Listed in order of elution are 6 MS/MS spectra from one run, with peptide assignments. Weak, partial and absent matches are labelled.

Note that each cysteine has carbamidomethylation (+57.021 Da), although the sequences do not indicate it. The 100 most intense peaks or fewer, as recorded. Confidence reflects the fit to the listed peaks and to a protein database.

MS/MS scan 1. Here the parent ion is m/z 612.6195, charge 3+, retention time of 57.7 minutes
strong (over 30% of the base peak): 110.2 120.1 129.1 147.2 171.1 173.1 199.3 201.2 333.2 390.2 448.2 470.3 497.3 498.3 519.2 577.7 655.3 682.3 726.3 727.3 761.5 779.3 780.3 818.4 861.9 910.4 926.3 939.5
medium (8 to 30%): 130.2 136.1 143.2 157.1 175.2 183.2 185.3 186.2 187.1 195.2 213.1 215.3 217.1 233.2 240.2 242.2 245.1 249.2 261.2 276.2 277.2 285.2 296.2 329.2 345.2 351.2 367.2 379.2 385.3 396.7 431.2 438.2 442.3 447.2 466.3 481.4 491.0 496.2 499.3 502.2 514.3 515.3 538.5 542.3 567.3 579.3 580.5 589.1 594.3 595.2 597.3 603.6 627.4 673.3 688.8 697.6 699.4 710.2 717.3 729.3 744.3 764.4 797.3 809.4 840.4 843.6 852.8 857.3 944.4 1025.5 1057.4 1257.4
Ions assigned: 147.2 y1 +K, 276.2 y2 +E, 333.2 y3 +G, 448.2 y4 +N(deam), 519.2 y5 +A, 682.3 y6 +Y, 779.3 y7 +P, 390.2 y7++, 926.3 y8 +F, 1257.4 y11 +TDD, 726.3 y13++ +GH, 818.4 y15++ +LA, 861.9 y16++ +S, 201.2 b2 +IS, 385.3 b4 +LA, 442.3 b5 +G, 910.4 b9, 577.7 b11++ +FP, 129.1 y1-H2O, 296.2 b3-H2O, 367.2 b4-H2O, 173.1 a2, 110.2 Imm-H, 120.1 Imm-F, 136.1 Imm-Y, 780.3 y7 13C
Possible sequences:
- ISLAGHTDDFPYAN(deam)GEK: 98%
Chemical formula: C81H118N20O29 | Monoisotopic mass: 1834.8374 Da | Precursor mass error: -0.4 ppm | Intensity explained: 44%

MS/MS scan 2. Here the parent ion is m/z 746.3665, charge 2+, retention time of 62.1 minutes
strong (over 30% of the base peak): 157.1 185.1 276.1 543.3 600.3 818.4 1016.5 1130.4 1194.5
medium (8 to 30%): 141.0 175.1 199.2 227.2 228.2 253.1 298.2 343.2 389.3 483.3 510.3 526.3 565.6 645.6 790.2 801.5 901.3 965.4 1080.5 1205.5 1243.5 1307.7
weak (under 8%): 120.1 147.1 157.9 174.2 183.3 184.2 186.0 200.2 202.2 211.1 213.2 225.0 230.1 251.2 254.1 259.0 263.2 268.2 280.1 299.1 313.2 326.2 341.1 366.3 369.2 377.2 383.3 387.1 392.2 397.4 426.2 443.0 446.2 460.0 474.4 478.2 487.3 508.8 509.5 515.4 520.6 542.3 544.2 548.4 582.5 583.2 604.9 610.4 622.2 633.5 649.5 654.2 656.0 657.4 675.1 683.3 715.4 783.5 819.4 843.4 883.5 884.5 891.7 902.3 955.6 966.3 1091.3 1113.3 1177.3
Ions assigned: 175.1 y1 +R, 276.1 y2 +T, 389.3 y3 +L, 446.2 y4 +G, 543.3 y5 +P, 600.3 y6 +G, 818.4 y7 +W(diox), 965.4 y8 +M(ox), 483.3 y8++, 1080.5 y9 +D, 1194.5 y10 +N, 1307.7 y11 +L, 185.1 b2 +AL, 298.2 b3 +L, 526.3 y5-NH3, 801.5 y7-NH3, 510.3 b5-NH3, 157.1 a2 or y1-H2O, 544.2 y5 13C, 819.4 y7 13C, 966.3 y8 13C
Possible sequences:
- ALLNDM(ox)W(diox)GPGLTR: 90%
Chemical formula: C64H102N18O21S | Monoisotopic mass: 1490.7188 Da | Precursor mass error: -0.2 ppm | Intensity explained: 55%

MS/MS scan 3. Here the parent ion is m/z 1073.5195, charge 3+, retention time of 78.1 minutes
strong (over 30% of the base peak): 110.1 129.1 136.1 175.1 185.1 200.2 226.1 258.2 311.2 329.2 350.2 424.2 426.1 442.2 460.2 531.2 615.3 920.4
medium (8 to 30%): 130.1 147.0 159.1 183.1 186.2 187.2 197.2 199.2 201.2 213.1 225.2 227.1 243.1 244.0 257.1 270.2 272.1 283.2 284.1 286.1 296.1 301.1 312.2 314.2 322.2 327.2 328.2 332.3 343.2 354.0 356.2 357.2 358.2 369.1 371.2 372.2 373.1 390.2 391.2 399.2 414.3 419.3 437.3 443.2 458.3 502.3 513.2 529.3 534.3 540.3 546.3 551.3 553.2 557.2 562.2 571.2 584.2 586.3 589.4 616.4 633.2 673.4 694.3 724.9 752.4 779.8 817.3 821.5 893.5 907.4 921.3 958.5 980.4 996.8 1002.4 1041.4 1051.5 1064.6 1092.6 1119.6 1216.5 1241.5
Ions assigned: 147.0 y1 +K, 460.2 y4 +PSE, 531.2 y5 +A, 694.3 y6 +Y, 920.4 y8 +PE, 1119.6 y20++, 200.2 b2 +AK, 329.2 b3 +E, 442.2 b4 +I, 752.4 b6 +FY, 980.4 b8 +ID, 129.1 y1-H2O, 513.2 y5-H2O, 183.1 b2-NH3, 311.2 b3-H2O, 424.2 b4-H2O, 301.1 a3, 136.1 Imm-Y, 159.1 Imm-W, 921.3 y8 13C
Possible sequences:
- AKEIFYIDPQTVGYWEGKGDPEYAPSEK isolated at M+1: 90%
Chemical formula: C149H213N33O47 | Monoisotopic mass: 3216.5292 Da | Intensity explained: 29% | Protein match: Putative endodeoxyribonuclease (SPN3US_0206, G5DEU9)

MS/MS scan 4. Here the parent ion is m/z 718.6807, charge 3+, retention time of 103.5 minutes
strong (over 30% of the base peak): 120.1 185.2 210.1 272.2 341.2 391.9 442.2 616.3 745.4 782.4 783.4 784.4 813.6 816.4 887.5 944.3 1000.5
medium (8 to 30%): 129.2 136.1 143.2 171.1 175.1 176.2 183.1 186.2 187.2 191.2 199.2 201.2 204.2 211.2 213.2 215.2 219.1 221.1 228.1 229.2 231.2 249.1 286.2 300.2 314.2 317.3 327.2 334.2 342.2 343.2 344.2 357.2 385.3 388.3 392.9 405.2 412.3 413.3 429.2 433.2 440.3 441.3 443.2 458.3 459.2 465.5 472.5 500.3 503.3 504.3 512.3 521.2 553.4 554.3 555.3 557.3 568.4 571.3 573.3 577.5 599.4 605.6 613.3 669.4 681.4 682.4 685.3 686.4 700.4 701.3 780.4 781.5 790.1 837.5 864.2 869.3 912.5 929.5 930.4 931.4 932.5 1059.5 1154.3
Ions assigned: none made
Possible sequences: no peptide assigned

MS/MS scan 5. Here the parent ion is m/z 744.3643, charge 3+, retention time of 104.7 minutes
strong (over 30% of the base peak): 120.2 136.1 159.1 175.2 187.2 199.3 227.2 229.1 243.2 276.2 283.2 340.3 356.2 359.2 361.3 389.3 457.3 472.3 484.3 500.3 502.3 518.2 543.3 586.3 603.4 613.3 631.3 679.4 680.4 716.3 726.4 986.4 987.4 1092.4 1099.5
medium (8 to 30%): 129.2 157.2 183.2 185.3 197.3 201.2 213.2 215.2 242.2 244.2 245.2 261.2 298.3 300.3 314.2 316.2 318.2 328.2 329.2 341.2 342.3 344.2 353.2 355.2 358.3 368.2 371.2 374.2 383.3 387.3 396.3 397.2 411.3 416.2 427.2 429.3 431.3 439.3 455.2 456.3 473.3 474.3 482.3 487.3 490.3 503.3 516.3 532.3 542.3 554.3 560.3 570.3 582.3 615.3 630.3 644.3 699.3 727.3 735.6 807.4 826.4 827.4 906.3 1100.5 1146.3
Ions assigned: 175.2 y1 +R, 582.3 y4 +FIF, 679.4 y5 +P, 340.3 y5++, 826.4 y6 +F, 986.4 y7 +C, 1099.5 y8 +L, 157.2 y1-H2O, 120.2 Imm-F, 136.1 Imm-Y, 1100.5 y8 13C
Possible sequences:
- SDYPNQVNNVLCFPFIFR isolated at M+1: 90%
Chemical formula: C103H148N26O28S | Monoisotopic mass: 2229.0677 Da | Intensity explained: 14%

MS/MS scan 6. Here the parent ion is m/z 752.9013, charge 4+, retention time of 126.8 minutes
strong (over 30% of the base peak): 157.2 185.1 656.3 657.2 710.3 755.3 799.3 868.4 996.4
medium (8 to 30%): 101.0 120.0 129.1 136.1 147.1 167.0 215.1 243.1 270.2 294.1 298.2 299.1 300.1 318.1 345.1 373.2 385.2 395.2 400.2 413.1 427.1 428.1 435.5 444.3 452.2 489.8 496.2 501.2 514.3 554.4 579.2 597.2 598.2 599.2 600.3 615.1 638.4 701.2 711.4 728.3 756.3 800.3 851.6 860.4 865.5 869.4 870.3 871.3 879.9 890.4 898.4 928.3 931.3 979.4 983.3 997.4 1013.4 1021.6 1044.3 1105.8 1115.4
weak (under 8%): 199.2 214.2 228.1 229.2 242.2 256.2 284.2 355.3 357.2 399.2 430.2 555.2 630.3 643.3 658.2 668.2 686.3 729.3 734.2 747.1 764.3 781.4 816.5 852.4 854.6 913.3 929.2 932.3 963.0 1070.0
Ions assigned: 147.1 y1 +K, 294.1 y2 +F, 395.2 y3 +T, 452.2 y4 +G, 599.2 y5 +F, 300.1 y5++, 656.3 y6 +G, 755.3 y7 +V, 868.4 y8 +L, 996.4 y9 +Q, 898.4 y17++, 963.0 y18++ +E, 1013.4 y19++ +T, 1070.0 y20++ +I, 1105.8 y21++ +A, 185.1 b2 +(ac)-AA, 298.2 b3 +L, 427.1 b4 +E, 514.3 b5 +S, 728.3 b7 +TL, 799.3 b8 +A, 870.3 b9 +A, 167.0 b2-H2O, 597.2 b6-H2O, 710.3 b7-H2O, 781.4 b8-H2O, 270.2 a3, 399.2 a4, 120.0 Imm-F, 428.1 b4 13C, 598.2 b6-H2O 13C, 657.2 y6 13C, 711.4 b7-H2O 13C, 729.3 b7 13C, 756.3 y7 13C, 800.3 b8 13C, 869.4 y8 13C, 871.3 b9 13C, 997.4 y9 13C
Possible sequences:
- (ac)-AALESTLAAITESLKEGDAVQLVGFGTFK: 70%

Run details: Source species: Salmonella phage SPN3US. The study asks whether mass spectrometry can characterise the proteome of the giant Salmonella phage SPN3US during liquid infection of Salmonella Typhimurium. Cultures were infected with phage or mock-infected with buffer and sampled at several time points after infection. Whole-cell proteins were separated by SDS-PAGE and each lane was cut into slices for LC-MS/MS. Cells pelleted, boiled in SDS buffer, separated on 12% SDS-PAGE, each lane cut into six slices, reduced (TCEP), alkylated (iodoacetamide), trypsin digested in gel; HPLC-ESI-MS/MS on Orbitrap Fusion Lumos. Sample details: material: cells; medium: M9CA medium with glucose. Peptides were produced with trypsin as the protease. The instrument used was Orbitrap Fusion Lumos. Expect fragment mass errors of up to 0.5 m/z.